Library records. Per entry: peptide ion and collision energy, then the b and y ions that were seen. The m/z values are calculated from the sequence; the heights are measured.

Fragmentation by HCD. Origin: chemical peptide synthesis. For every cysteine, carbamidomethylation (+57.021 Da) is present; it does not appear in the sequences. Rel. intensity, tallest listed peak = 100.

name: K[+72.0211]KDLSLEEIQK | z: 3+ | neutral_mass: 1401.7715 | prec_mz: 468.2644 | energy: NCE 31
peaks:
	138.089 = 2 "y(2)++"
	147.113 = 70 "y(1)"
	259.153 = 4 "y(4)++"
	275.171 = 22 "y(2)"
	279.168 = 3 "b(4)++"
	322.684 = 24 "b(5)++"
	329.218 = 8 "b(2)"
	380.216 = 6 "y(6)++"
	388.255 = 15 "y(3)"
	444.245 = 12 "b(3)"
	480.274 = 2 "y(8)++"
	517.298 = 56 "y(4)"
	557.329 = 11 "b(4)"
	644.361 = 100 "b(5)"
	646.341 = 83 "y(5)"
	757.445 = 14 "b(6)"
	759.425 = 15 "y(6)"
	846.457 = 6 "y(7)"
	886.488 = 1 "b(7)"
	1015.531 = 1 "b(8)"

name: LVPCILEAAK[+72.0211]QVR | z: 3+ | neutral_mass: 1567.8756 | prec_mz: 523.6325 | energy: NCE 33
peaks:
	175.119 = 100 "y(1)"
	213.160 = 35 "b(2)"
	274.187 = 23 "y(2)"
	301.685 = 12 "y(4)++"
	337.203 = 9 "y(5)++"
	402.246 = 71 "y(3)"
	437.243 = 12 "y(7)++"
	550.327 = 8 "y(9)++"
	602.362 = 83 "y(4)"
	673.399 = 69 "y(5)"
	744.436 = 68 "y(6)"
	873.479 = 70 "y(7)"
	896.491 = 9 "b(8)"
	986.563 = 59 "y(8)"
	1099.647 = 34 "y(9)"

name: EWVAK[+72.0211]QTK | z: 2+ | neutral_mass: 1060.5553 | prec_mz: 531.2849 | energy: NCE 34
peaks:
	147.113 = 8 "y(1)"
	248.160 = 9 "y(2)"
	288.671 = 1 "y(4)++"
	316.129 = 12 "b(2)"
	324.190 = 3 "y(5)++"
	373.724 = 5 "y(6)++"
	376.219 = 16 "y(3)"
	415.198 = 1 "b(3)"
	466.764 = 1 "y(7)++"
	576.335 = 38 "y(4)"
	647.372 = 100 "y(5)"
	746.441 = 67 "y(6)"
	932.520 = 1 "y(7)"

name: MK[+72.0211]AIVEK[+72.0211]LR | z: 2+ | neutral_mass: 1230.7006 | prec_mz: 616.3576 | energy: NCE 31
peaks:
	175.119 = 12 "y(1)"
	288.203 = 4 "y(2)"
	309.184 = 1 "y(4)++"
	332.164 = 43 "b(2)"
	358.719 = 1 "y(5)++"
	403.201 = 42 "b(3)"
	415.261 = 1 "y(6)++"
	472.760 = 1 "b(7)++"
	488.319 = 10 "y(3)"
	516.285 = 6 "b(4)"
	550.837 = 5 "y(8)++"
	615.353 = 2 "b(5)"
	617.362 = 25 "y(4)"
	716.430 = 35 "y(5)"
	744.396 = 1 "b(6)"
	829.514 = 38 "y(6)"
	900.551 = 100 "y(7)"
	944.512 = 1 "b(7)"
	1057.596 = 1 "b(8)"
	1100.667 = 6 "y(8)"

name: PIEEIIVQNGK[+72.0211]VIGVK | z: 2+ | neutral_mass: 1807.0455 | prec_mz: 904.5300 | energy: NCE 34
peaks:
	147.113 = 32 "y(1)"
	211.144 = 48 "b(2)"
	246.181 = 5 "y(2)"
	303.203 = 24 "y(3)"
	340.187 = 49 "b(3)"
	416.287 = 23 "y(4)"
	469.229 = 100 "b(4)"
	515.355 = 16 "y(5)"
	582.313 = 40 "b(5)"
	695.397 = 14 "b(6)"
	715.471 = 3 "y(6)"
	772.493 = 13 "y(7)"
	794.466 = 6 "b(7)"
	886.536 = 19 "y(8)"
	1014.594 = 18 "y(9)"
	1093.589 = 4 "b(10)"
	1113.663 = 35 "y(10)"
	1226.747 = 24 "y(11)"
	1339.831 = 7 "y(12)"
	1597.916 = 4 "y(14)"

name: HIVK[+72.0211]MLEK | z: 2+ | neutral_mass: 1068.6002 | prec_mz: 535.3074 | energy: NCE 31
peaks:
	147.113 = 80 "y(1)"
	251.150 = 75 "b(2)"
	275.671 = 19 "b(4)++"
	276.155 = 45 "y(2)"
	341.191 = 2 "b(5)++"
	350.219 = 15 "b(3)"
	389.239 = 20 "y(3)"
	397.733 = 5 "b(6)++"
	466.778 = 1 "y(7)++"
	520.280 = 12 "y(4)"
	550.335 = 16 "b(4)"
	681.375 = 26 "b(5)"
	720.396 = 15 "y(5)"
	794.459 = 21 "b(6)"
	819.464 = 100 "y(6)"
	923.502 = 4 "b(7)"
	932.549 = 58 "y(7)"

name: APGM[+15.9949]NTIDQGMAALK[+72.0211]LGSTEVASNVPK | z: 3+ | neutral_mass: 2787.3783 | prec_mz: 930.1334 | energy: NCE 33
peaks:
	147.113 = 29 "y(1)"
	169.097 = 4 "b(2)"
	229.142 = 7 "y(4)++"
	244.166 = 87 "y(2)"
	343.234 = 10 "y(3)"
	457.277 = 8 "y(4)"
	487.197 = 14 "b(5)"
	544.309 = 21 "y(5)"
	615.346 = 23 "y(6)"
	701.329 = 9 "b(7)"
	714.414 = 16 "y(7)"
	816.356 = 18 "b(8)"
	843.457 = 20 "y(8)"
	922.948 = 16 "b(18)++"
	944.414 = 9 "b(9)"
	944.505 = 14 "y(9)"
	1001.436 = 54 "b(10)"
	1031.537 = 22 "y(10)"
	1087.527 = 11 "b(21)++"
	1088.558 = 100 "y(11)"
	1132.476 = 23 "b(11)"
	1201.642 = 44 "y(12)"
	1203.513 = 22 "b(12)"
	1223.583 = 23 "b(24)++"
	1274.550 = 31 "b(13)"
	1387.634 = 38 "b(14)"
	1401.758 = 8 "y(13)"

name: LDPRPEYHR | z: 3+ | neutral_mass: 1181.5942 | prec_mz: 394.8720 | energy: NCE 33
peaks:
	156.593 = 1 "y(2)++"
	175.119 = 33 "y(1)"
	229.118 = 11 "b(2)"
	238.124 = 2 "y(3)++"
	312.178 = 6 "y(2)"
	351.172 = 4 "y(5)++"
	429.222 = 5 "y(6)++"
	475.241 = 7 "y(3)"
	477.749 = 100 "y(7)++"
	482.272 = 1 "b(4)"
	604.284 = 3 "y(4)"
	701.337 = 40 "y(5)"

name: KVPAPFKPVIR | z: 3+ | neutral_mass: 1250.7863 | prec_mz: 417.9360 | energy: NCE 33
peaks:
	175.119 = 92 "y(1)"
	228.171 = 6 "b(2)"
	242.666 = 8 "y(4)++"
	288.203 = 49 "y(2)"
	306.713 = 3 "y(5)++"
	325.223 = 1 "b(3)"
	387.271 = 8 "y(3)"
	396.261 = 4 "b(4)"
	428.774 = 50 "y(7)++"
	464.292 = 12 "y(8)++"
	484.324 = 100 "y(4)"
	512.819 = 4 "y(9)++"
	562.353 = 2 "y(10)++"
	612.419 = 27 "y(5)"
	759.488 = 21 "y(6)"
	856.540 = 36 "y(7)"
	927.577 = 8 "y(8)"

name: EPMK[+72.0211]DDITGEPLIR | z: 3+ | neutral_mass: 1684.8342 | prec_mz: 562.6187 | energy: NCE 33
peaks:
	175.119 = 23 "y(1)"
	227.103 = 3 "b(2)"
	249.674 = 28 "y(4)++"
	288.203 = 9 "y(2)"
	401.287 = 10 "y(3)"
	498.340 = 100 "y(4)"
	627.382 = 8 "y(5)"
	673.286 = 3 "b(5)"
	684.404 = 53 "y(6)"
	785.452 = 38 "y(7)"
	788.313 = 12 "b(6)"
	901.397 = 5 "b(7)"

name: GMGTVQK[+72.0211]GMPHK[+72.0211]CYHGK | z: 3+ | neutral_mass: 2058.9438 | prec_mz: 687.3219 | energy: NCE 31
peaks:
	147.113 = 100 "y(1)"
	189.069 = 39 "b(2)"
	204.134 = 46 "y(2)"
	246.091 = 24 "b(3)"
	341.193 = 33 "y(3)"
	347.138 = 32 "b(4)"
	387.694 = 6 "b(7)++"
	574.265 = 16 "b(6)"
	664.287 = 18 "y(5)"
	774.381 = 2 "b(7)"
	778.855 = 19 "b(13)++"
	1001.462 = 6 "y(7)"

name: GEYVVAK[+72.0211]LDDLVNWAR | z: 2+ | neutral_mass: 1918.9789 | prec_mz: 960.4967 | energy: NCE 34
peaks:
	175.119 = 45 "y(1)"
	187.071 = 26 "b(2)"
	246.156 = 10 "y(2)"
	350.135 = 97 "b(3)"
	432.235 = 11 "y(3)"
	449.203 = 39 "b(4)"
	546.278 = 30 "y(4)"
	548.271 = 7 "b(5)"
	645.347 = 20 "y(5)"
	758.431 = 50 "y(6)"
	873.458 = 44 "y(7)"
	988.485 = 54 "y(8)"
	1101.569 = 90 "y(9)"
	1301.685 = 52 "y(10)"
	1372.722 = 100 "y(11)"
	1374.715 = 25 "b(12)"
	1471.790 = 60 "y(12)"

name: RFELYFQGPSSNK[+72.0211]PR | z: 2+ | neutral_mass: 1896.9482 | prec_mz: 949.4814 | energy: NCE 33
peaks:
	175.119 = 71 "y(1)"
	272.172 = 87 "y(2)"
	304.177 = 20 "b(2)"
	433.219 = 69 "b(3)"
	546.303 = 30 "b(4)"
	709.367 = 35 "b(5)"
	813.899 = 23 "b(13)++"
	856.435 = 37 "b(6)"
	857.448 = 61 "y(7)"
	914.469 = 100 "y(8)"
	984.494 = 55 "b(7)"
	1041.515 = 45 "b(8)"
	1042.528 = 47 "y(9)"
	1189.596 = 71 "y(10)"
	1312.632 = 27 "b(11)"
	1352.659 = 65 "y(11)"
	1426.675 = 54 "b(12)"
	1465.743 = 92 "y(12)"
	1594.786 = 23 "y(13)"
	1626.791 = 48 "b(13)"
	1741.854 = 73 "y(14)"